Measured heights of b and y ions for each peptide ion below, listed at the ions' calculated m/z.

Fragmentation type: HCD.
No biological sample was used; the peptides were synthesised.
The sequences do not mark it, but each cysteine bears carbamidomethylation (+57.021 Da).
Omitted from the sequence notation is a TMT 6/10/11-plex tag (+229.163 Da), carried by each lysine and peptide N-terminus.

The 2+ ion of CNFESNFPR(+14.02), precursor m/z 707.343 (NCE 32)
peak 189.135 0.320 [y1]
peak 286.187 0.360 [y2]
peak 390.201 0.470 [b1]
peak 433.256 0.110 [y3]
peak 504.244 0.300 [b2]
peak 547.299 0.050 [y4]
peak 634.331 0.510 [y5]
peak 651.312 0.290 [b3]
peak 763.373 0.170 [y6]
peak 780.355 0.620 [b4]
peak 867.387 0.290 [b5]
peak 910.442 0.210 [y7]
peak 981.430 1.000 [b6]
peak 1024.485 0.310 [y8]
peak 1128.498 0.760 [b7]

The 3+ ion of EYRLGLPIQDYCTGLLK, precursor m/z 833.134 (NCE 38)
peak 339.692 0.170 [b3^2]
peak 359.213 0.310 [b1]
peak 376.276 1.000 [y1]
peak 396.234 0.020 [b4^2]
peak 424.745 0.130 [b5^2]
peak 481.287 0.100 [b6^2]
peak 489.360 0.600 [y2]
peak 522.276 0.150 [b2]
peak 529.813 0.290 [b7^2]
peak 586.355 0.090 [b8^2]
peak 602.444 0.110 [y3]
peak 650.385 0.160 [b9^2]
peak 659.465 0.370 [y4]
peak 678.377 0.110 [b3]
peak 707.898 0.690 [b10^2]
peak 760.513 0.260 [y5]
peak 789.430 0.090 [b11^2]
peak 791.461 0.040 [b4]
peak 848.483 0.130 [b5]
peak 869.445 0.030 [b12^2]
peak 920.544 0.150 [y6]
peak 948.480 0.050 [b14^2]
peak 961.567 0.160 [b6]
peak 1058.620 0.040 [b7]
peak 1083.607 0.080 [y7]
peak 1171.704 0.080 [b8]
peak 1198.634 0.030 [y8]
peak 1299.762 0.020 [b9]
peak 1414.789 0.200 [b10]
peak 1536.829 0.020 [y11]

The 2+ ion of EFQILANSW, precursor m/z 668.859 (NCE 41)
peak 205.097 0.140 [y1]
peak 292.129 0.090 [y2]
peak 359.213 0.160 [b1]
peak 506.281 0.220 [b2]
peak 634.340 1.000 [b3]
peak 747.424 0.490 [b4]
peak 860.508 0.150 [b5]
peak 931.545 0.050 [b6]
peak 1045.588 0.020 [b7]

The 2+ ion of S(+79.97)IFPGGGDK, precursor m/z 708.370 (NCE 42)
peak 376.276 0.730 [y1]
peak 380.214 0.130 [y6^2]
peak 397.169 0.250 [b1]
peak 453.748 0.030 [y7^2]
peak 491.303 0.050 [y2]
peak 548.324 0.080 [y3]
peak 605.346 0.130 [y4]
peak 657.321 0.070 [b3]
peak 662.367 0.210 [y5]
peak 759.420 1.000 [y6]
peak 906.488 0.180 [y7]
peak 1019.572 0.040 [y8]